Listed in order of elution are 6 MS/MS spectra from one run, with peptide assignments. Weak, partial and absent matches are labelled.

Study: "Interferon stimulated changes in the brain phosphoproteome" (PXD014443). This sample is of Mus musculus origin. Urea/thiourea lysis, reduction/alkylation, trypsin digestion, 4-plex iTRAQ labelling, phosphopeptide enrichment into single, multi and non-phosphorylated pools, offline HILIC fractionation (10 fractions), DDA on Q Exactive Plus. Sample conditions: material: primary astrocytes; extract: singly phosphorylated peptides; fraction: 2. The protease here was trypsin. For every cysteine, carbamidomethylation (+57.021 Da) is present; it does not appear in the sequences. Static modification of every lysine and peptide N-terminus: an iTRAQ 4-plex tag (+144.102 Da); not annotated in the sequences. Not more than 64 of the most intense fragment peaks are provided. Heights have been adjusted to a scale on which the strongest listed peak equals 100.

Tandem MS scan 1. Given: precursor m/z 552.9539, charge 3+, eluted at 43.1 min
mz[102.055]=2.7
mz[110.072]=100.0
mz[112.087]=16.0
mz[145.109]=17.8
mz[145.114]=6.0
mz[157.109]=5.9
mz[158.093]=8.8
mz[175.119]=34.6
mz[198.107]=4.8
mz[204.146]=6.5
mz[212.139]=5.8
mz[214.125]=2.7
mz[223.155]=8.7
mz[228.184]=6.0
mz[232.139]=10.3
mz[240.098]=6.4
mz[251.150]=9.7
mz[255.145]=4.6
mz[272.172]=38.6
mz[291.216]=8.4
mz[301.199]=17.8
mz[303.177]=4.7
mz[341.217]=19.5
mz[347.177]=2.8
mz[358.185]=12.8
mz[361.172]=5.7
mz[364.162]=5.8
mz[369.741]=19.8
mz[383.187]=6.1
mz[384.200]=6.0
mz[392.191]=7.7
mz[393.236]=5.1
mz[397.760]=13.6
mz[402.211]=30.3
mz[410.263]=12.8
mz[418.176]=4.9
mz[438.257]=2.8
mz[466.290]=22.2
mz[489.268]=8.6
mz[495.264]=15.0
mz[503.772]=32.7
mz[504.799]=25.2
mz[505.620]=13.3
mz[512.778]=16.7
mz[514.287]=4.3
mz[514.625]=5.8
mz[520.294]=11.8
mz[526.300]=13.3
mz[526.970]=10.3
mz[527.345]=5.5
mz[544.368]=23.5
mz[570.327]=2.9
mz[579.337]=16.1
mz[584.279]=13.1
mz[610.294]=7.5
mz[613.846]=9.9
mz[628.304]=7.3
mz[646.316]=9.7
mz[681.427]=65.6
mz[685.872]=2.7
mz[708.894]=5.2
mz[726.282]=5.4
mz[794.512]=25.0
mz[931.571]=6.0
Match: STS[Phospho]PEHLHKPR (prob. 98%)
Chemical formula: C63[13C]6H114N21[15N]2O22P | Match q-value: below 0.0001 | Stretches of unproven order: T2-S3, P4-E5
What each peak is: 102.06: E immonium | 110.07: H immonium | 112.09: R-NH3 immonium | 145.11: cleaved tag | 157.11: y1-H2O | 158.09: y1-NH3 | 175.12: y1 | 204.15: a1 | 223.16: internal HL-CO | 232.14: b1 | 251.15: internal HL | 255.15: y2-NH3 | 272.17: y2 | 341.22: y4^2 | 364.16: internal PEH | 383.19: b6-H3PO4^2 | 397.76: y5^2 | 402.21: b3-H3PO4 | 410.26: internal HK | 466.29: y6^2 | 520.29: p-H3PO4^3 | 527.35: y3-NH3 | 544.37: y3 | 570.33: y8-H2O^2 | 579.34: y8^2 | 613.85: y9-H3PO4^2 | 628.30: b5-H3PO4 | 681.43: y4 | 726.28: b5 | 794.51: y5 | 931.57: y6

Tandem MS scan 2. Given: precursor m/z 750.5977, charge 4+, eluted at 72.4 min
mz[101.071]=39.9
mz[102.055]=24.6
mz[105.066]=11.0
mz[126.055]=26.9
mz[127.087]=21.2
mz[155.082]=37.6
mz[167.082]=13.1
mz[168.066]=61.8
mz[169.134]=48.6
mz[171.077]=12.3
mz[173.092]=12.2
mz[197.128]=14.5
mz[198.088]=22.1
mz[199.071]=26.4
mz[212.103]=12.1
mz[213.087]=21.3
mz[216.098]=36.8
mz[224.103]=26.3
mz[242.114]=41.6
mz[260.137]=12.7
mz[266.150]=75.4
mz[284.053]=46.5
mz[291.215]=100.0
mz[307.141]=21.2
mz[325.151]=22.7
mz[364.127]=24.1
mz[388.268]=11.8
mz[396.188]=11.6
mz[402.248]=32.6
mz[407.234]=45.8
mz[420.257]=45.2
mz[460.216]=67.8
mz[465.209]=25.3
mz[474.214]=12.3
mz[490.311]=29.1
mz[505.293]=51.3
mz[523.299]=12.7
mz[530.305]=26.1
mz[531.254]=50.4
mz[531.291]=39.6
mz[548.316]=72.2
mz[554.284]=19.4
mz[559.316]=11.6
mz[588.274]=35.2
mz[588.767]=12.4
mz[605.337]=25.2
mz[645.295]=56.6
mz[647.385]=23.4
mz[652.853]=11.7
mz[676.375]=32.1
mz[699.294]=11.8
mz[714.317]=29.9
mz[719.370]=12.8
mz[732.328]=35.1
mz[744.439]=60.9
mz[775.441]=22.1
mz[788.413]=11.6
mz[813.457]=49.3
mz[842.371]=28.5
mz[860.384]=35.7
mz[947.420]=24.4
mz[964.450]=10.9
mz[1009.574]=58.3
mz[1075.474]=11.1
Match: DAEAGGSQSQTPGSTASSEPVS[Phospho]PVQEK (prob. 99%)
Chemical formula: C114[13C]6H196N33[15N]2O52P | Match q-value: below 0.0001 | Stretches of unproven order: A2-E3, T11-E19, P20-S22
What each peak is: 101.07: Q immonium | 102.06: E immonium | 127.09: internal PG-CO | 155.08: internal PG | 169.13: internal PV-CO | 173.09: internal TA | 197.13: internal PV | 198.09: internal SQ-H2O | 216.10: internal SQ | 224.10: internal PGS-H2O | 242.11: internal PGS | 260.14: b1 | 266.15: y3-NH3^2 | 291.22: y1 | 364.13: internal PVS[Phospho] | 402.25: y2-H2O | 407.23: y6-H3PO4^2 | 420.26: y2 | 460.22: b3 | 505.29: y8-H3PO4^2 | 530.31: y3-H2O | 531.25: b4 | 531.29: y3-NH3 | 548.32: y3 | 554.28: y8^2 | 588.27: b5 | 645.30: b6 | 647.39: y4 | 714.32: b7-H2O | 732.33: b7 | 744.44: y5 | 813.46: y6-H3PO4 | 842.37: b8-H2O | 860.38: b8 | 947.42: b9 | 1009.57: y8-H3PO4 | 1075.47: b10

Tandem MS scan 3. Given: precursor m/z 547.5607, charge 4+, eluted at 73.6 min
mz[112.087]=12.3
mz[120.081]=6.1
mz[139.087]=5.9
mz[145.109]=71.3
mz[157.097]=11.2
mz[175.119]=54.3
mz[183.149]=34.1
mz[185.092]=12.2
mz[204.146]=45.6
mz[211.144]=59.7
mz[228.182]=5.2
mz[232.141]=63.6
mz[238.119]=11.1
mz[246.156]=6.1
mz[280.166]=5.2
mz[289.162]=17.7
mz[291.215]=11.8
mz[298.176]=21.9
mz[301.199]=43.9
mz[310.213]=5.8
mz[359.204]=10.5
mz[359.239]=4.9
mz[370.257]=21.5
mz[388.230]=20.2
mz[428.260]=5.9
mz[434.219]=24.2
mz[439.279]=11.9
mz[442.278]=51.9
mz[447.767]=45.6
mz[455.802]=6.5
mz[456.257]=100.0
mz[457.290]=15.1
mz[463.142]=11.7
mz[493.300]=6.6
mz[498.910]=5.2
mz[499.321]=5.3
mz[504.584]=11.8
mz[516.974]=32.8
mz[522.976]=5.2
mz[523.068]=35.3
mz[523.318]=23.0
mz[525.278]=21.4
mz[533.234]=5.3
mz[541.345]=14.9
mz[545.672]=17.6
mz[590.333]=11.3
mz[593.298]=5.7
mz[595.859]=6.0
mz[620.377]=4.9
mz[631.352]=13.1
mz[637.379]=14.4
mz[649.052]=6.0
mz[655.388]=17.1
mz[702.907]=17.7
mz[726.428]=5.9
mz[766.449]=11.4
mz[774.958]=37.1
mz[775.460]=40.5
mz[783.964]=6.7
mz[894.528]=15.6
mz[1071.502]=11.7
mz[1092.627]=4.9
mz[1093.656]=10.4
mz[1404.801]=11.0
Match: SPLVPKSPTPKS[Phospho]PPSR (prob. 99%)
Chemical formula: C87[13C]9H164N24[15N]3O28P | Stretches of unproven order: P2-L3, P5-K6, P8-S12, P14-S15
What each peak is: 112.09: R-NH3 immonium | 145.11: cleaved tag | 157.10: internal SP-CO | 175.12: y1 | 183.15: internal PL-CO | 185.09: internal SP | 204.15: a1 | 211.14: internal PL | 232.14: b1 | 301.20: a2 | 310.21: internal PLV | 359.20: y3 | 370.26: internal PK | 439.28: internal PKS-H2O | 442.28: b3 | 447.77: y7-H3PO4^2 | 455.80: b6^2 | 456.26: y4 | 457.29: internal PKS | 499.32: b7^2 | 523.07: p-H3PO4^4 | 523.32: p-H3PO4^4+i | 525.28: y5-H3PO4 | 541.35: b4 | 590.33: y10-H3PO4^2 | 655.39: internal PKSPT | 726.43: y11-H3PO4^2 | 774.96: y12-H3PO4^2 | 775.46: y12-H3PO4^2+i | 894.53: y7-H3PO4 | 1092.63: y9-H3PO4

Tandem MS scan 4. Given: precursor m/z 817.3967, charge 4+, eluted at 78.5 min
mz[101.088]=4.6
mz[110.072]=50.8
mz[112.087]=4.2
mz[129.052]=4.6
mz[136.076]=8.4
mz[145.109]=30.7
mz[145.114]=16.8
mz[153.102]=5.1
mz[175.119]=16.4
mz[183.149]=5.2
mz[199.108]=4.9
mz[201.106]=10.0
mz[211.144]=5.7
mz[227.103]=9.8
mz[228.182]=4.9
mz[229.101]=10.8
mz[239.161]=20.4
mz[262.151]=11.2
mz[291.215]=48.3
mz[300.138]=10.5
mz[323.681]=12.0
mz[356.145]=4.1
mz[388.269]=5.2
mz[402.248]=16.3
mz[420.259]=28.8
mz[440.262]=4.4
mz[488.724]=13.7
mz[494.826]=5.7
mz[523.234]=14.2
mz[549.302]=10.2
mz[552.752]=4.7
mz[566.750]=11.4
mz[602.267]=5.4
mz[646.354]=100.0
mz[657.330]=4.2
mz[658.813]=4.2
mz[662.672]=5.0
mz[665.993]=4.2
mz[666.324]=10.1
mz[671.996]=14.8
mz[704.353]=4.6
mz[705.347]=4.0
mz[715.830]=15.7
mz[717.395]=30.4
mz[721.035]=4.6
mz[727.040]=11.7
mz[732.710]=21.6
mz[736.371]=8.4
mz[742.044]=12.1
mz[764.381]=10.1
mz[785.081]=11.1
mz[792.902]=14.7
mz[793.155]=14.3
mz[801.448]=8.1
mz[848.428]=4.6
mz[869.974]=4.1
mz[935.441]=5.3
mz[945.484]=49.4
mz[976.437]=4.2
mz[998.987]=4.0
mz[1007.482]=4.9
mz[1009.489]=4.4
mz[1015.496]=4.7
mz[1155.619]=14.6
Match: MNSNNRDS[Phospho]SALNHSSKPLPMAPEEK (prob. 90%); alternatively MNSNNRDSS[Phospho]ALNHSSKPLPMAPEEK (prob. 5%)
Chemical formula: C124[13C]9H221N39[15N]3O47PS2 | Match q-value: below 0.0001 | Stretches of unproven order: M1-D7, S8-N12, S14-K16, P17-L18
What each peak is for the leading candidate: 110.07: H immonium | 112.09: R-NH3 immonium | 145.11: cleaved tag | 183.15: internal PL-CO | 199.11: internal PE-CO | 201.11: internal PM-CO | 211.14: internal PL | 227.10: internal PE | 229.10: internal PM | 291.22: y1 | 300.14: internal PMA | 323.68: y4^2 | 356.15: internal PEE | 402.25: y2-H2O | 420.26: y2 | 488.72: b7^2 | 523.23: b8-H3PO4^2 | 549.30: y3 | 566.75: b9-H3PO4^2 | 602.27: b10-H3PO4^2 | 646.35: y4 | 658.81: b11-H3PO4^2 | 715.83: b12-H3PO4^2 | 717.40: y5 | 764.38: y18^3 | 792.90: p-H3PO4^4 | 793.16: p-H3PO4^4+i | 801.45: y12^2 | 848.43: y6 | 869.97: y13^2 | 945.48: y7 | 976.44: b7 | 1007.48: b16-H3PO4^2 | 1155.62: y9

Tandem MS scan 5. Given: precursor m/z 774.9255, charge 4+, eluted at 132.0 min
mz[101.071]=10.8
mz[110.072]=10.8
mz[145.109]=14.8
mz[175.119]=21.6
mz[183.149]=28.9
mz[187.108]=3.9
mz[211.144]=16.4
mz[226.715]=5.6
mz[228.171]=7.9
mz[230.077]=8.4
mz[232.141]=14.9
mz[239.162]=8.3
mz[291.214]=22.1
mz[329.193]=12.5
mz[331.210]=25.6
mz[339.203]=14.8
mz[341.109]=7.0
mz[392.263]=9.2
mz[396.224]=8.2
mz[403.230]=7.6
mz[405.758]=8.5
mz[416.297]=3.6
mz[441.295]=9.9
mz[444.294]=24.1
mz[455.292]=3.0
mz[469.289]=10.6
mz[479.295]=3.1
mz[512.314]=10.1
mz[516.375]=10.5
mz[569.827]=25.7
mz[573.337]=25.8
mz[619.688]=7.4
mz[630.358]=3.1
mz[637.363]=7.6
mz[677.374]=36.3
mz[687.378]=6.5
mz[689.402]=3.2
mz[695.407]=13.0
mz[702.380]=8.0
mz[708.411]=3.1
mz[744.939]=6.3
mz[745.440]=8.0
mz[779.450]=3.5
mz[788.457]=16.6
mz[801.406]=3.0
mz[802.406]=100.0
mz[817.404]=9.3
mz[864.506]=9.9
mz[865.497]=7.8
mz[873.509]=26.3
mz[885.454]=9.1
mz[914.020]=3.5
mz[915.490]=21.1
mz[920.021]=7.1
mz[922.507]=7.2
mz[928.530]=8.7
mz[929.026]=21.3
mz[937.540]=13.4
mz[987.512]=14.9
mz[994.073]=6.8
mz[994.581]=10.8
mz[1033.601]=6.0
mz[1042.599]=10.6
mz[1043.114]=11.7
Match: SVLEGGDIPLQGLSGLKRPSS[Phospho]SASTK (prob. 55%); alternatively SVLEGGDIPLQGLSGLKRPS[Phospho]SSASTK (prob. 35%)
What each peak is for the leading candidate: 101.07: Q immonium | 145.11: cleaved tag | 183.15: internal IP-CO | 211.14: internal IP | 230.08: internal GGD | 232.14: b1 | 291.21: y1 | 331.21: b2 | 339.20: internal PLQ | 392.26: y2 | 396.22: internal PLQG | 416.30: a3 | 444.29: b3 | 479.30: y3 | 573.34: b4 | 630.36: b5 | 637.36: y5 | 687.38: b6 | 744.94: y12-H3PO4^2 | 745.44: y12-H3PO4^2+i | 788.46: y13-H3PO4^2 | 802.41: b7 | 873.51: y15-H3PO4^2 | 915.49: b8 | 937.54: y16-H3PO4^2 | 994.07: y17-H3PO4^2 | 994.58: y17-H3PO4^2+i | 1042.60: y18-H3PO4^2

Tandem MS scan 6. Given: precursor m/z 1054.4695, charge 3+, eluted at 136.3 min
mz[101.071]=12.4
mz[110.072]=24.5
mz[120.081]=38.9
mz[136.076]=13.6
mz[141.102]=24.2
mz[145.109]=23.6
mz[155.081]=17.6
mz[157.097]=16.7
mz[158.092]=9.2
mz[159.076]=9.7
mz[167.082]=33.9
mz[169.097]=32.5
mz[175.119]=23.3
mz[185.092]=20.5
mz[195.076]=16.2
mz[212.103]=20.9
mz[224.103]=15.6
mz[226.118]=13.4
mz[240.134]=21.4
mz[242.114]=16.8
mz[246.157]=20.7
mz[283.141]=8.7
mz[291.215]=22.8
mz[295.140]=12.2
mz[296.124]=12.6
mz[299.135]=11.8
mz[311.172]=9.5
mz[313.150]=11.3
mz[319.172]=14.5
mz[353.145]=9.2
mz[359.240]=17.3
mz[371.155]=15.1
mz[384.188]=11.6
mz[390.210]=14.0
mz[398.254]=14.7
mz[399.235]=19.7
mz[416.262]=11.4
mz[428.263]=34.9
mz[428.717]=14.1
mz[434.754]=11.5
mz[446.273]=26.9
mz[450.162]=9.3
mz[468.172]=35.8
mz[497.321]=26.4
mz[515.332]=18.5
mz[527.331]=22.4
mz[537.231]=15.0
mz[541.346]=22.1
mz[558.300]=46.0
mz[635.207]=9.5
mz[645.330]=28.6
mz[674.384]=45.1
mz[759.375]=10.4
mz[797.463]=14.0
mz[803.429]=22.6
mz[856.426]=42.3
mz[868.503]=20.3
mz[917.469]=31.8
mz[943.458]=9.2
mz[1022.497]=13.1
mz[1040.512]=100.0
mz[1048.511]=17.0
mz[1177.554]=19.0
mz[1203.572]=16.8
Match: TISIDENMEPS[Phospho]PTGDFYPSPNSPAAGSR (prob. 85%); alternatively TISIDENMEPSPT[Phospho]GDFYPSPNSPAAGSR (prob. 10%)
Chemical formula: C129[13C]3H202N34[15N]O51PS | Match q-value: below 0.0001 | Stretches of unproven order: I4-D5, P10-F16, P23-A24, G26-S27
What each peak is for the leading candidate: 120.08: F immonium | 136.08: Y immonium | 141.10: internal PA-CO | 145.11: cleaved tag | 157.10: internal PS-CO | 158.09: y1-NH3 | 159.08: internal TG | 167.08: internal PS-H2O | 169.10: internal PA | 175.12: y1 | 185.09: internal PS | 212.10: internal PN | 240.13: internal PAA | 246.16: b1 | 299.14: internal SPN | 319.17: y3 | 359.24: b2 | 371.16: internal PTGD | 384.19: internal PAAGS | 390.21: y4 | 428.26: b3-H2O | 428.72: y9^2 | 446.27: b3 | 541.35: b4-H2O | 558.30: y6 | 635.21: internal PS[Phospho]PTGD | 645.33: y7 | 674.38: b5 | 759.38: y8 | 803.43: b6 | 856.43: y9 | 917.47: b7 | 943.46: y10 | 1022.50: y11-H2O | 1040.51: y11 | 1048.51: b8 | 1177.55: b9 | 1203.57: y12